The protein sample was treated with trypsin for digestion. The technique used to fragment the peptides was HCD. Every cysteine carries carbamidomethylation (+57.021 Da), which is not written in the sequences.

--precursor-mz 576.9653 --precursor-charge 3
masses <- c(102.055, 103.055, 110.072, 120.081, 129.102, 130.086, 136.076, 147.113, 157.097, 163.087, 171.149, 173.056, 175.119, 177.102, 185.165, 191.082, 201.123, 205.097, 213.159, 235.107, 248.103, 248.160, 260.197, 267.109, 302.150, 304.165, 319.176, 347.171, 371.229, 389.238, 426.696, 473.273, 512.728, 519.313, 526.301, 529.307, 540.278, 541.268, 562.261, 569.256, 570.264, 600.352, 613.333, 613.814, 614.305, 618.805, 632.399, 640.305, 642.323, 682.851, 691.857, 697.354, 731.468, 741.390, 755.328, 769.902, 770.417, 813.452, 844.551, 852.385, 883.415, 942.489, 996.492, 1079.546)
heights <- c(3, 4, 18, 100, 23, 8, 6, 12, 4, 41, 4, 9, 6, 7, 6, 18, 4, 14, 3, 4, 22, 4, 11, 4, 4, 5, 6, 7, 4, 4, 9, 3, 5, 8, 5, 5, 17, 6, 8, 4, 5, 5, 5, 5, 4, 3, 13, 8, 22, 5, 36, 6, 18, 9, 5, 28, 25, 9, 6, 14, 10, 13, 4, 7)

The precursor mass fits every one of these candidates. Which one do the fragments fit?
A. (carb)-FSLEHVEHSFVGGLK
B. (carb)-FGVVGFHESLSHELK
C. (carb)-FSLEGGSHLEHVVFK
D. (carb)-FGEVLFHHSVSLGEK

B

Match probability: 99%
Peak annotations: 102.06 is imm. E | 110.07 is imm. H | 120.08 is imm. F | 129.10 is y1-H2O | 130.09 is y1-NH3 | 147.11 is y1 | 157.10 is int. GV | 163.09 is a1 | 177.10 is int. GF-CO | 191.08 is b1 | 201.12 is int. SL | 205.10 is int. GF | 248.10 is b2 | 260.20 is y2 | 267.11 is int. HE | 304.17 is int. VGF | 319.18 is a3 | 347.17 is b3 | 371.23 is y3-H2O | 389.24 is y3 | 526.30 is y4 | 540.28 is y9(2+) | 613.33 is y5 | 613.81 is y10(2+) | 642.32 is y11(2+) | 682.85 is y12-H2O(2+) | 691.86 is y12(2+) | 741.39 is y13(2+) | 769.90 is y14(2+) | 813.45 is y7 | 942.49 is y8 | 1079.55 is y9